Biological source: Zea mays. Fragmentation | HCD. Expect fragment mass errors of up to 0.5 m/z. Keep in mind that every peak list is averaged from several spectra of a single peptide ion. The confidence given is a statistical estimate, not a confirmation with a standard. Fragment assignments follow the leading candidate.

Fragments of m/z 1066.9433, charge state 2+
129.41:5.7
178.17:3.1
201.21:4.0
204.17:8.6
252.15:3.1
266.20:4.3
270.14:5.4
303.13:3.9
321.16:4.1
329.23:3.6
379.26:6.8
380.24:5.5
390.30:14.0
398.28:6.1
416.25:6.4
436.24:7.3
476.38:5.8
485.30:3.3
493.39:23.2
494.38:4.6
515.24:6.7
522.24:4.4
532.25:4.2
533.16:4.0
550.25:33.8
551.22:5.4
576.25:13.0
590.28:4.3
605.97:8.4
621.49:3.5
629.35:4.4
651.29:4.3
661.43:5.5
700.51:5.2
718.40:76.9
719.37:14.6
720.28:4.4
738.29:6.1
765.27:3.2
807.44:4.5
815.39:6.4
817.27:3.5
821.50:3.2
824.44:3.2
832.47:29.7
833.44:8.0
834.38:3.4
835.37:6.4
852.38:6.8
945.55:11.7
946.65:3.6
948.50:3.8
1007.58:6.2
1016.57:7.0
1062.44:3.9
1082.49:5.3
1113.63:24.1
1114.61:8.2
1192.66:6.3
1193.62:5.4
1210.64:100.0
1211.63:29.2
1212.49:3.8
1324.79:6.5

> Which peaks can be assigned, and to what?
[(204.17, "y(2)"), (390.30, "y(4)"), (550.25, "y(5)"), (621.49, "y(6)"), (718.40, "y(7)"), (832.47, "y(8)"), (945.55, "y(9)"), (1016.57, "y(10)"), (1113.63, "y(11)"), (1210.64, "y(12)"), (605.97, "y(12)++"), (1324.79, "y(13)"), (532.25, "y(5)-H2O"), (815.39, "y(8)-NH3"), (1192.66, "y(12)-H2O"), (551.22, "y(5) isotope"), (719.37, "y(7) isotope"), (833.44, "y(8) isotope"), (946.65, "y(9) isotope"), (1114.61, "y(11) isotope"), (1211.63, "y(12) isotope")]

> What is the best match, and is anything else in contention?
ASSQC(cam)C(cam)DNPPALNPAC(cam)GEGK (near certain)